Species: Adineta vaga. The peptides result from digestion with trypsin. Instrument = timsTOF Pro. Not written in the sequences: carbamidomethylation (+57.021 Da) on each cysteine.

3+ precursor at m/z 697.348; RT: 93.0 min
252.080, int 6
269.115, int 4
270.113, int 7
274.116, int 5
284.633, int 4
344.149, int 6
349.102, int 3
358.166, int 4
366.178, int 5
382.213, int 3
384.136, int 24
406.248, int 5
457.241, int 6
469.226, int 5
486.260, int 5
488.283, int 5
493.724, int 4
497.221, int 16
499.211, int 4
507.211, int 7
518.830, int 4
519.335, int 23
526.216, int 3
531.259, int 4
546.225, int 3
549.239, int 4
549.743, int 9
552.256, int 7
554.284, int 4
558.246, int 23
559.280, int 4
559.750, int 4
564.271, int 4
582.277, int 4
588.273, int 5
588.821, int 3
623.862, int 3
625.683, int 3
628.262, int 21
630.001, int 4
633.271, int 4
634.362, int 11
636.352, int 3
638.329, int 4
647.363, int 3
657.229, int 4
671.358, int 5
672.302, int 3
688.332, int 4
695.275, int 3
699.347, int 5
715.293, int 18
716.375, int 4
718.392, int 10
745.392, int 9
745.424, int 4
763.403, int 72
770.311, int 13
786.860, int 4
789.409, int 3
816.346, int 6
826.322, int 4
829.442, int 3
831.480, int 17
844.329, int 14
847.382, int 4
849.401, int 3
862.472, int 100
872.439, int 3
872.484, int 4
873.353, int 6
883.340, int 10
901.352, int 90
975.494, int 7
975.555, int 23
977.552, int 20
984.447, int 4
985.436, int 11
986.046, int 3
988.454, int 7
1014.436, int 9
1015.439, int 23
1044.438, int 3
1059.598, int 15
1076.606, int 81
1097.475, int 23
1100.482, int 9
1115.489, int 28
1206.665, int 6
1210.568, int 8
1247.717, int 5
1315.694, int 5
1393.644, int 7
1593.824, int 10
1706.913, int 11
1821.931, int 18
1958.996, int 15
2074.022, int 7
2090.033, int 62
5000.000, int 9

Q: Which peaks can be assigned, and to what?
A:
* 406.248 = y3 +MKK
* 519.335 = y4 +I
* 634.362 = y5 +D
* 763.403 = y6 +E
* 862.472 = y7 +V
* 975.555 = y8 +I
* 488.283 = y8^2+
* 1076.606 = y9 +T
* 623.862 = y11^2+ +GI
* 1593.824 = y14 +MSE
* 1706.913 = y15 +I
* 1821.931 = y16 +D
* 1958.996 = y17 +H
* 384.136 = b3 +MHD
* 497.221 = b4 +I
* 628.262 = b5 +M
* 715.293 = b6 +S
* 844.329 = b7 +E
* 901.352 = b8 +G
* 1014.436 = b9 +I
* 1115.489 = b10 +T
* 558.246 = b10^2+
* 745.392 = y6-18
* 826.322 = b7-18
* 883.340 = b8-18
* 1097.475 = b10-18
* 549.239 = b10-18^2+
* 1210.568 = b11-18
* 469.226 = a4
* 2090.033 = prec
* 344.149 = int VED
* 366.178 = int HDI

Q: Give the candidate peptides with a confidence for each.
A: MHDIMSEGITIVEDIMKK
P(correct): 0.99
Not ruled out: none in contention

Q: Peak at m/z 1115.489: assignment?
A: The ion b10 gives the peak at m/z 1115.489; it corresponds to the first 10 residues (MHDIMSEGIT), charge 1+.

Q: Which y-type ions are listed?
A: y3, y4, y5, y6, y7, y8, y9, y11, y14, y15, y16 and y17.